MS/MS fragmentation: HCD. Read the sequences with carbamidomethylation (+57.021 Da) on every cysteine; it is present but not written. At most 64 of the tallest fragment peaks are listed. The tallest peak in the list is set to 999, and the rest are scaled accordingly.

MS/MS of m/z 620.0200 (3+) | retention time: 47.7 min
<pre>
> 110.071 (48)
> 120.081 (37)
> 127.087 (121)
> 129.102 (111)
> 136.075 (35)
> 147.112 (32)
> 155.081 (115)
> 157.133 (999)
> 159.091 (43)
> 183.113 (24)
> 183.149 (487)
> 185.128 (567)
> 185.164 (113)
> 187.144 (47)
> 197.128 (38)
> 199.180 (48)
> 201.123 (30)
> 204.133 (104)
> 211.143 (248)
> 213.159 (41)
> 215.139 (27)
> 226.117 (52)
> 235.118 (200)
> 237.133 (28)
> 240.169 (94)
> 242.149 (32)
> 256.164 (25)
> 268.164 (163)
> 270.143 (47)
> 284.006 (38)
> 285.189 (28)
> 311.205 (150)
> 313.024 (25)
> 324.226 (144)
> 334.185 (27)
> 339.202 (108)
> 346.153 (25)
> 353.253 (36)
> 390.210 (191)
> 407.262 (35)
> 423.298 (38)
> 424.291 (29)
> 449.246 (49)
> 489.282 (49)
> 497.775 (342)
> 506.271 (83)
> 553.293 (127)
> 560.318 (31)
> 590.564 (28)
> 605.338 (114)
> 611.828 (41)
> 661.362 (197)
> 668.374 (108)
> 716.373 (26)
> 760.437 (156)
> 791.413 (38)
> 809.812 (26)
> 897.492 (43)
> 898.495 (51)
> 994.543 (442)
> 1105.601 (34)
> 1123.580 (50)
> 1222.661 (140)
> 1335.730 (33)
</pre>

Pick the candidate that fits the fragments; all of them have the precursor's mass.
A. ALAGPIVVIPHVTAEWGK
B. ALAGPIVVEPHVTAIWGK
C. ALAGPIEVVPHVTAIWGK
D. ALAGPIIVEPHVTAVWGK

D, which is ALAGPIIVEPHVTAVWGK. Tally of matched b and y ions: 7 for A, 7 for B, 7 for C and 18 for D.

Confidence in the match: 99%
Peak assignments: 147.112 y1; 204.133 y2; 390.210 y3; 489.282 y4; 560.318 y5; 661.362 y6; 760.437 y7; 897.492 y8; 449.246 y8(2+); 994.543 y9; 497.775 y9(2+); 1123.580 y10; 1222.661 y11; 611.828 y11(2+); 1335.730 y12; 668.374 y12(2+); 185.128 b2; 256.164 b3; 129.102 y1-18; 1105.601 y10-18; 553.293 y10-18(2+); 157.133 a2; 127.087 int(GP-28); 155.081 int(GP); 183.113 int(VT-18); 183.149 int(PI-28); 185.164 int(IV-28); 201.123 int(VT); 211.143 int(PI); 213.159 int(IV); 226.117 int(AGP); 235.118 int(PH); 237.133 int(HV); 242.149 int(LAG); 268.164 int(GPI); 324.226 int(PII); 334.185 int(PHV); 339.202 int(LAGP); 423.298 int(PIIV); 506.271 int(PHVTA); 605.338 int(PHVTAV); 110.071 immonium H; 159.091 immonium W